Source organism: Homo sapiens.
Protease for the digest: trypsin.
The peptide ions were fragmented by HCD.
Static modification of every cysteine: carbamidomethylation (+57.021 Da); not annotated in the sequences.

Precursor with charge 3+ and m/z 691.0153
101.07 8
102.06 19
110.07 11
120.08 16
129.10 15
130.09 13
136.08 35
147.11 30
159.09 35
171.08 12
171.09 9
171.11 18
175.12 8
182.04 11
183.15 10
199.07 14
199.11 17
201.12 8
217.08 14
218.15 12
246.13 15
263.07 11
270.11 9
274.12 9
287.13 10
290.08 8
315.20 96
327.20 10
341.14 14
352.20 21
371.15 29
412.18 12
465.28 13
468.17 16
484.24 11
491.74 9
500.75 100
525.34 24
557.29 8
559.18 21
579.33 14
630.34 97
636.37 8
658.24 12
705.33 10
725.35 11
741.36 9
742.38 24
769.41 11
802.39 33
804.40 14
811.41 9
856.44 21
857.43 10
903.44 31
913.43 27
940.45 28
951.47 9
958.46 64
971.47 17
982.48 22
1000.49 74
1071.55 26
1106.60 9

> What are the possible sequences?
ITHLNYSELPTGDPSGIEK
P(correct): 99%

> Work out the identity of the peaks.
147.11	y1
630.34	y6
802.39	y8
903.44	y9
1000.49	y10
500.75	y10++
557.29	y11++
352.20	b3
465.28	b4
579.33	b5
742.38	b6
958.46	b8
1071.55	b9
129.10	y1-H2O
130.09	y1-NH3
982.48	y10-H2O
491.74	y10-H2O++
725.35	b6-NH3
811.41	b7-H2O
940.45	b8-H2O
171.11	int GI
199.07	int SE-H2O
199.11	int PT
217.08	int SE
270.11	int GDP
371.15	int PTGD
484.24	int PSGIE
102.06	E immonium
110.07	H immonium
136.08	Y immonium

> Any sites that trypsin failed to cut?
None were missed.

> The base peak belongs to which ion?
m/z: 500.75 | Ion: y10++ | Description: the last 10 residues (PTGDPSGIEK), charge 2+

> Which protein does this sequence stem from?
Protein LRATD1 (LRATD1, Q96KN4), residues 8 to 26.